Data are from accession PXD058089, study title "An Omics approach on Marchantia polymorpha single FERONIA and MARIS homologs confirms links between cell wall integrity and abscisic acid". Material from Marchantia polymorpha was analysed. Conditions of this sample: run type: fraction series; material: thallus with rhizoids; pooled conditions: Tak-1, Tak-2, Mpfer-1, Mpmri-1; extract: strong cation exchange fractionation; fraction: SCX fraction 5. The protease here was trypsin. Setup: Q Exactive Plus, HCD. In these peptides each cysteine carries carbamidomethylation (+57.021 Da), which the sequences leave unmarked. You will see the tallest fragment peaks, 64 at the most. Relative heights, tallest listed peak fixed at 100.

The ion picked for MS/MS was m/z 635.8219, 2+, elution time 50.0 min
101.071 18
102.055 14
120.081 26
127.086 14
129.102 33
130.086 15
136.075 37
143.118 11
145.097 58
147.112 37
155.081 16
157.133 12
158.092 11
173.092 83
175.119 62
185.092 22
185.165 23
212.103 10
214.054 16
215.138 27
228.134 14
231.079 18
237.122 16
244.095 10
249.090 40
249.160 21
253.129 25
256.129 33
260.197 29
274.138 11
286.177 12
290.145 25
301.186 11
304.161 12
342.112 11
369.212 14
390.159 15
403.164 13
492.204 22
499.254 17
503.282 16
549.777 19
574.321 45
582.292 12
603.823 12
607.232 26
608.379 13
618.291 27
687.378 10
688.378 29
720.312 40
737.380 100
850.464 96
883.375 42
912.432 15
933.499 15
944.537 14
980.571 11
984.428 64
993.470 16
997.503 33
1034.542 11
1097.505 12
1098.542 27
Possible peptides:
* ATTM(+15.99)LYANELK - 99%
Mods: oxidation on M4
Precursor error: +1.4 ppm
Explained intensity: 50%
Bonds covered: 8 of 10
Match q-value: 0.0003
Species: Marchantia polymorpha
Neutral mass: 1269.629 Da
Peak labels:
737.380,y6
850.464,y7
173.092,b2
145.097,a2
574.321,y5
249.090,int(TM(+15.99))
136.075,imm(Y)
147.112,y1
997.503,y8
129.102,y1-H2O
256.129,b3-H2O
260.197,y2
1098.542,y9
549.777,y9(2+)
231.079,int(TM(+15.99)-H2O)
499.254,y8(2+)
155.081,b2-H2O
503.282,y4
130.086,y1-NH3
933.499,y8-CH4SO
102.055,imm(E)
403.164,b4-H2O
603.823,p-CH4SO(2+)
274.138,b3
Apparently also in the isolation window: TAITYIDSDDR, charge 2, m/z 635.30; its peaks: y1 175.119, b3 286.177, y2 290.145, y4 492.204, y5 607.232, y6 720.312, y7 883.375, y8 984.428, y9 1097.505